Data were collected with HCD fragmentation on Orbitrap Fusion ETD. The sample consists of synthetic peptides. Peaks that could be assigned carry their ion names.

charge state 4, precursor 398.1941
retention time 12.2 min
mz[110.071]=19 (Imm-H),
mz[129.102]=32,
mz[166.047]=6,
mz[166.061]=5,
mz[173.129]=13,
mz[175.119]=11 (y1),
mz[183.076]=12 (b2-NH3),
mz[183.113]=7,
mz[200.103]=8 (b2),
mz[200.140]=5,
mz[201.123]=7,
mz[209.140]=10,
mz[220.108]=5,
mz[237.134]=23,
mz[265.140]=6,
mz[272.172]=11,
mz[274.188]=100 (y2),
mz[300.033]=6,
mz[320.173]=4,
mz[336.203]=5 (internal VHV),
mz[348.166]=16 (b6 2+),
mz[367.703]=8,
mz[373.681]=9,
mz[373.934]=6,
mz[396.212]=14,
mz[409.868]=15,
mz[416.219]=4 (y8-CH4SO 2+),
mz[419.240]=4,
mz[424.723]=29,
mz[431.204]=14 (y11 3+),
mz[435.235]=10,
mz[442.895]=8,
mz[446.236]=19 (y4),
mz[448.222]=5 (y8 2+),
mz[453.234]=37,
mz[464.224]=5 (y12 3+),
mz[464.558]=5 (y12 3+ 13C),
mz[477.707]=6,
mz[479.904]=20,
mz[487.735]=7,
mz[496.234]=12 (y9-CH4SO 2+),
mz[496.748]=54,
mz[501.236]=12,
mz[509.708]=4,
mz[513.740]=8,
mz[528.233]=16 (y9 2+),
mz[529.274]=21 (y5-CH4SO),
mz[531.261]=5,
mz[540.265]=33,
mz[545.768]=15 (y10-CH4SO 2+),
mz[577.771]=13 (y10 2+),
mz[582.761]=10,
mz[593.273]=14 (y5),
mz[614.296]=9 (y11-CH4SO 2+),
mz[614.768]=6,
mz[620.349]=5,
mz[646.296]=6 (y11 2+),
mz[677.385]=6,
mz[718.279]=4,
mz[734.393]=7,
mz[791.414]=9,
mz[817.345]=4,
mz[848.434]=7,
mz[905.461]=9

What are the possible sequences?
AQVHVC[Carbamidomethyl]SSKM[Oxidation]GDVR - almost certain

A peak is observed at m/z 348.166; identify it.
You are looking at b6 2+ at m/z 348.166, which corresponds to the first 6 residues (AQVHVC), charge 2+.